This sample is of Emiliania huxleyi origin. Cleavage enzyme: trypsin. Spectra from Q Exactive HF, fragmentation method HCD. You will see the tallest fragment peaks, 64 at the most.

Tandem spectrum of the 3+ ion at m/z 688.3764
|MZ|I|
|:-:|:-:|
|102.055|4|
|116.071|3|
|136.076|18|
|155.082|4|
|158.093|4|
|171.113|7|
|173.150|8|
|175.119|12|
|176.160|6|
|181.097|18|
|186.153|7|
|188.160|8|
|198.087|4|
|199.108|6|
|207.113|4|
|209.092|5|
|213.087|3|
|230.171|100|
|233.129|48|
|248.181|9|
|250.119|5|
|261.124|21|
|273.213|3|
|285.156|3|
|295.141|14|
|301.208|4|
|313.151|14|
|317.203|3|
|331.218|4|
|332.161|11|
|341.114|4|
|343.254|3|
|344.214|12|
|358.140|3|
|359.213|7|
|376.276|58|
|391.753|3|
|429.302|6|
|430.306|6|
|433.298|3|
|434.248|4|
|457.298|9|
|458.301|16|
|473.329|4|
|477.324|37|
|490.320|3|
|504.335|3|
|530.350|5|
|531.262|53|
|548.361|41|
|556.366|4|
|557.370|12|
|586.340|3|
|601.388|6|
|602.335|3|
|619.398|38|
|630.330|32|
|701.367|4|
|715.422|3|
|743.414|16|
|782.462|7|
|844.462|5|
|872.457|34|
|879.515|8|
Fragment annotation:
y1 376.276
y2 477.324
y3 548.361
y4 619.398
y5 782.462
y6 879.515
b1 359.213
b3 531.262
b4 630.330
b5 743.414
b6 872.457
y3-18 530.350
y4-18 601.388
a1 331.218
a4 602.335
a5 715.422
a6 844.462
internal PT-28 171.113
internal PT-18 181.097
internal PT 199.108
internal PY-28 233.129
internal PY 261.124
internal PTN-18 295.141
internal PTN 313.151
internal PYA 332.161
imm(E) 102.055
imm(Y) 136.076
cleaved tag 230.171
Candidate peptides:
#1 (+229.16)-EGDVLEPTNPYAATK(+229.16): 99%
Calculated monoisotopic mass: 2062.0988 Da
Intensity explained: 75%
Cleavages seen: 11 of 14
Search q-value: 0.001
Measured neutral mass: 2062.107 Da
Order not shown by the fragments: G2-D3, P7-N9